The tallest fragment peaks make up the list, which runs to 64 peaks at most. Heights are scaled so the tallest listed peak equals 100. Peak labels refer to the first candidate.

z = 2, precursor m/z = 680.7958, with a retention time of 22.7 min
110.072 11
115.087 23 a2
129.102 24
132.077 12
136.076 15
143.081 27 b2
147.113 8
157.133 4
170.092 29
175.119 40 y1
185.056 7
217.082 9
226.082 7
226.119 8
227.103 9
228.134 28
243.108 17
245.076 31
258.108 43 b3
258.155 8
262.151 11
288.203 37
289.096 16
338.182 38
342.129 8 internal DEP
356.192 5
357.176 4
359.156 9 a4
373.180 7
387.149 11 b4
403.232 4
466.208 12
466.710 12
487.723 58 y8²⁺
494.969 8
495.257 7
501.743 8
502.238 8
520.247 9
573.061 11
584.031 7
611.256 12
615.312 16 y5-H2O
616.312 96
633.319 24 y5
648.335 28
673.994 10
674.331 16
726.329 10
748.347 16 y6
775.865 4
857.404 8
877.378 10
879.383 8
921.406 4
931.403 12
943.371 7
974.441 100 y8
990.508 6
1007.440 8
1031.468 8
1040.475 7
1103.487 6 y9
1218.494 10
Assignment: AADEPEDSELER
P(correct): 99%
PTMs: none; Monoisotopic mass: 1359.5790 Da; Explained intensity: 35%; Bond coverage: 6 of 11; Protein match: Serine/threonine-protein kinase LMTK3 (Lmtk3, Q5XJV6); Residues: 1299-1310; Order taken from the database: P5-E6, S8-E11

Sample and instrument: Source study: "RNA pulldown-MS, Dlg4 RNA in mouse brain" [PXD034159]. Species of origin: Mus musculus. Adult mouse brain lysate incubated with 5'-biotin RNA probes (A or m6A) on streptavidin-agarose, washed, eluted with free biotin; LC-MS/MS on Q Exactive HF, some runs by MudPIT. Sample details: material: brain lysate; extract: RNA pulldown eluate (biotin elution). enzyme=trypsin. Instrument for these spectra: Q Exactive HF.